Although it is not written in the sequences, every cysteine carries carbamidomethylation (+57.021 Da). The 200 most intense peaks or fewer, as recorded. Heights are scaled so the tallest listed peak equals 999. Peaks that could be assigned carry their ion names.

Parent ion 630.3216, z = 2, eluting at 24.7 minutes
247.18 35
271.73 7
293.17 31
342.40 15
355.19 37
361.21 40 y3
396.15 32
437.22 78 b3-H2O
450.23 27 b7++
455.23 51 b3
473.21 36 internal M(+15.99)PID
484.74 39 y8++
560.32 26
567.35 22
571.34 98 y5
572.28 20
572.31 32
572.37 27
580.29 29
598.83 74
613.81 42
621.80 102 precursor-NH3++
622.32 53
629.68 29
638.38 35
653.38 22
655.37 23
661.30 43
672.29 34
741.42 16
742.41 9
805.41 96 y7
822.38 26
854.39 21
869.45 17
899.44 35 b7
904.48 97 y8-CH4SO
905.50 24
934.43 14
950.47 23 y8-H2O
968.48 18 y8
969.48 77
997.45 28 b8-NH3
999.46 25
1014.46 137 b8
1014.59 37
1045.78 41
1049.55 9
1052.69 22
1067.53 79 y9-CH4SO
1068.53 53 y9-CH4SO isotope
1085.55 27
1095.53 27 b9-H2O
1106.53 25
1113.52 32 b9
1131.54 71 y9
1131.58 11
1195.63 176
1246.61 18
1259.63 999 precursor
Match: KYYSM(+15.99)PIDVK (confidence 0.99)
Modifications: oxidation on M5; Chemical formula: C58H90N12O17S; Calculated monoisotopic mass: 1258.6268 Da; Residues the ladder does not order: S4-M5, P6-I7

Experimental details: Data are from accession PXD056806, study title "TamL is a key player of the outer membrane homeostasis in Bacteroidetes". This sample is of Flavobacterium johnsoniae origin. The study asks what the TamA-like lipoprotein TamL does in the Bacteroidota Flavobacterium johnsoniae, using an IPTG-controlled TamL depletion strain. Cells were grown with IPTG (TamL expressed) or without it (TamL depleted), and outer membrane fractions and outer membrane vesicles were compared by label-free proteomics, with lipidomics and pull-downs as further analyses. Conditions of this sample: medium: CYE medium. Digestion was done with trypsin. Instrument for these spectra: timsTOF Pro.